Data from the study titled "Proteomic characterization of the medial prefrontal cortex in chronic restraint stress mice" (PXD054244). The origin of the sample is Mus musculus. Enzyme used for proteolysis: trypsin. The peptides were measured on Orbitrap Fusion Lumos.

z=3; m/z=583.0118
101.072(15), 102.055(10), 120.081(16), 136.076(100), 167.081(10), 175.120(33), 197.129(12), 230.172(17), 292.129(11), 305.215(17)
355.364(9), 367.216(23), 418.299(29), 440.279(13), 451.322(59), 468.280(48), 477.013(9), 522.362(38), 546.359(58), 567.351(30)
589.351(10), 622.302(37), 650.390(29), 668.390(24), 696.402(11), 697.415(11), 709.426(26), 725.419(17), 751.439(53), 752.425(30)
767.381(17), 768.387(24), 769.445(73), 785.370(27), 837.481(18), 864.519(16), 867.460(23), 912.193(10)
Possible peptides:
  [TMTpro]-YVTTILDDAK[TMTpro] (99%)
Formula: C67[13C]14H133N13[15N]4O24
Theoretical neutral mass: 1746.0060 Da
Precursor error: +4.3 ppm
Explained intensity: 52%
Bonds covered: 7 of 9
Neutral mass: 1746.014 Da
Order not fixed by the main ion series: none
Peak identities:
136.076 → immonium Y
305.215 → intact tag
440.279 → a1
451.322 → y1
468.280 → b1
522.362 → y2
567.351 → b2
650.390 → b3-H2O
668.390 → b3
751.439 → b4-H2O
752.425 → y4
769.445 → b4
864.519 → b5-H2O